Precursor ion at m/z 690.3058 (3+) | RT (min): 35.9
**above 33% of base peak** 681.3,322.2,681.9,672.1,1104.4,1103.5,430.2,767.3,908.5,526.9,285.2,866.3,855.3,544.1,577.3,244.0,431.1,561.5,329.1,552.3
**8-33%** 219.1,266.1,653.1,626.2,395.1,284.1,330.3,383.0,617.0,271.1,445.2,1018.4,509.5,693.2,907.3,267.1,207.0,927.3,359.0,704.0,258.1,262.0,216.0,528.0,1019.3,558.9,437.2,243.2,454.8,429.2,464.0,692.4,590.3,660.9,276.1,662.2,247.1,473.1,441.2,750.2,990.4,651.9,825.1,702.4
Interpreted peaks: 322.2 -> y2 +FR | 437.2 -> y3 +D | 219.1 -> y3(2+) | 552.3 -> y4 +D | 653.1 -> y5 +T | 767.3 -> y6 +N | 866.3 -> y7 +V | 445.2 -> b4 | 464.0 -> b8(2+) | 651.9 -> b11(2+) +YNV | 454.8 -> b8-18(2+) | 750.2 -> y6-17 or b13-18(2+)
Peptide candidates:
- [Gln->pyro-Glu]-QAVYHENTYNVNTDDFR, 0.99
Mods: cyclisation to pyroglutamate on the N-terminus
Elemental formula: C90H125N25O32
Monoisotopic mass: 2067.8922 Da
Precursor error: +1.6 ppm
Backbone bonds with an ion: 8 of 16
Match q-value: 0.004
Source protein: FMN reductase (NADPH) (nfrA1, P39605)
Organism: Bacillus subtilis
Precursor neutral mass: 2067.896 Da
Stretches of unproven order: Q1-Y4, H5-T8, Y9-N10, F16-R17

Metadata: The analysed material came from Bacillus subtilis subsp. subtilis NCIB 3610 = ATCC 6051 = DSM 10. Sample conditions: strain: NCIB 3610; material: pellicle biofilm cells; time: 32 h. The peptides result from digestion with trypsin. Fragmentation method: HCD. Expect fragment mass errors of up to 0.5 m/z.